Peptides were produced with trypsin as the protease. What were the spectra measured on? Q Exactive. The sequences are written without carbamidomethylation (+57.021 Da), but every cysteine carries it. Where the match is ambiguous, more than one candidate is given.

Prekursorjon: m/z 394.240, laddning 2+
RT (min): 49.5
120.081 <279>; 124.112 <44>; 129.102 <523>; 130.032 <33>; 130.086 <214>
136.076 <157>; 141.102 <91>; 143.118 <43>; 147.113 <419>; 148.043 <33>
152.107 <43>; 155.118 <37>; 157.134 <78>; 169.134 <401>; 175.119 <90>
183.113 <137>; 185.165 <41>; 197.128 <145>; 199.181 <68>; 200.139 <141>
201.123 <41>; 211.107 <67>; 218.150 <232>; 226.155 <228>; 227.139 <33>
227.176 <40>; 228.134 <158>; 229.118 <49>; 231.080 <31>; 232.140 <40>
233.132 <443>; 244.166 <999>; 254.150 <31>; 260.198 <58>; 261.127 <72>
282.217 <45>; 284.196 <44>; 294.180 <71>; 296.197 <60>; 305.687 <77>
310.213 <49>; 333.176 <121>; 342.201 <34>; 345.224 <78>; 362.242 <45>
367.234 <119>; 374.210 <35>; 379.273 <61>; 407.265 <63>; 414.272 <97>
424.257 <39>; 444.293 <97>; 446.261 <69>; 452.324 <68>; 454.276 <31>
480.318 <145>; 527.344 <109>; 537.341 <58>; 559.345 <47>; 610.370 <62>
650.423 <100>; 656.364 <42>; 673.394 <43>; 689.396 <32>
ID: VQLLDAK via the M+1 peak (prob. 90%) / M(+15.99)LLLGPK (prob. 10%)
Different peptides fit this precursor.
Chemical formula: C35H63N9O11 | Calculated monoisotopic mass: 785.4647 Da | Share of listed intensity explained: 28% | Bonds covered: 5 of 6 | Neutral mass: 786.465 Da (M+1 peak) | Order taken from the database: V1-Q2
Peaks accounted for under the best match: 129.102 y(1)-H2O | 147.113 y(1) | 218.150 y(2) | 130.086 y(1)-NH3 | 228.134 b(2) | 200.139 a(2) | 333.176 y(3) | 446.261 y(4) | 211.107 b(2)-NH3 | 559.345 y(5) | 201.123 y(2)-NH3 | 342.201 LLD internal